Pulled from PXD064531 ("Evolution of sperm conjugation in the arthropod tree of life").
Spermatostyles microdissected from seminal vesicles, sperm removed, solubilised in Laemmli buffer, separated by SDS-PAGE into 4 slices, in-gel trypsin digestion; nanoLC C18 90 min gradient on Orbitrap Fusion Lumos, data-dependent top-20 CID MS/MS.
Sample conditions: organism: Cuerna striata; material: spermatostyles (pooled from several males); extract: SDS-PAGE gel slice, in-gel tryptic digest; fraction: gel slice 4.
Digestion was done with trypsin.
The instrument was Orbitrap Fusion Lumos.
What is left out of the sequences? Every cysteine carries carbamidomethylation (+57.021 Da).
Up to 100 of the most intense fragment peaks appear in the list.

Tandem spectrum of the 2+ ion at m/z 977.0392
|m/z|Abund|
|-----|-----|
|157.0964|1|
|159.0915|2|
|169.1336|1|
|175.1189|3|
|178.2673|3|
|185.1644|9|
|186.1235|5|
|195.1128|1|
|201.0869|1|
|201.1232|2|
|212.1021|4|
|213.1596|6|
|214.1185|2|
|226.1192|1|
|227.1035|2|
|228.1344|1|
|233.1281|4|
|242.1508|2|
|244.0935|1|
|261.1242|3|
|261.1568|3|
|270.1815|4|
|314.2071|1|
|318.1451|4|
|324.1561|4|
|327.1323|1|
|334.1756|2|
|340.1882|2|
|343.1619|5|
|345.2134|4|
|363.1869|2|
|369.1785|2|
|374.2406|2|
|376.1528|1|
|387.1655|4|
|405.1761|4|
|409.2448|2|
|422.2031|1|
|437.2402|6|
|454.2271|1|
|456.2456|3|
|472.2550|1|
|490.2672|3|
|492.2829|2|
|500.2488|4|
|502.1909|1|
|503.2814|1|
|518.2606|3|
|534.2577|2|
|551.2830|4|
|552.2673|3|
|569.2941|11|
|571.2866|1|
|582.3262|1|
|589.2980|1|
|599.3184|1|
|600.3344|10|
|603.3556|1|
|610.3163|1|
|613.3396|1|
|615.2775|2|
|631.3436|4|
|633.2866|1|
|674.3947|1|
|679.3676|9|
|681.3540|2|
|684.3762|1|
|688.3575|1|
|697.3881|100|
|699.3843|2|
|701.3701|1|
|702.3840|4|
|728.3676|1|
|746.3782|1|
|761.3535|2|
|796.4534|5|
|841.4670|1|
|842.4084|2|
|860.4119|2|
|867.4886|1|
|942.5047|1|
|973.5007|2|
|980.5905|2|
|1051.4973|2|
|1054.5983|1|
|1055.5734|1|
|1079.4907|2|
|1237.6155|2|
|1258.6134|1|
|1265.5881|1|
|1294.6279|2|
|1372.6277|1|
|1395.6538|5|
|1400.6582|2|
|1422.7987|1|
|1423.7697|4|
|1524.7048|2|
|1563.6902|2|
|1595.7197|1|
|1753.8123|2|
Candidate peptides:
1. IVGADPYGSILAVPPELNK	near certain
Mods: none
Elemental formula: C90H145N21O27
Precursor mass error: +1.0 ppm
Matched intensity: 60%
Bond coverage: 12 of 18
Observed mass: 1952.064 Da
Order taken from the database: I1-V2, A4-D5, P6-S9, N18-K19
Explained peaks: 157.0964 int VG; 185.1644 a2; 195.1128 int PP; 201.1232 int SI; 213.1596 b2; 227.1035 int PE; 228.1344 int LN; 233.1281 int PY-CO; 244.0935 int GAD; 261.1242 int PY; 261.1568 y2; 270.1815 b3; 314.2071 int SIL; 318.1451 int PYG; 324.1561 int PPE; 340.1882 int PEL; 343.1619 int VGAD; 374.2406 y3; 376.1528 int DPY; 405.1761 int PYGS; 437.2402 int PPEL; 454.2271 int PELN; 456.2456 b5; 503.2814 y4; 518.2606 int PYGSI; 551.2830 int PPELN; 582.3262 y5-H2O; 600.3344 y5; 631.3436 int PYGSIL; 697.3881 y6; 796.4534 y7; 842.4084 b9-H2O; 860.4119 b9; 867.4886 y8; 973.5007 b10; 980.5905 y9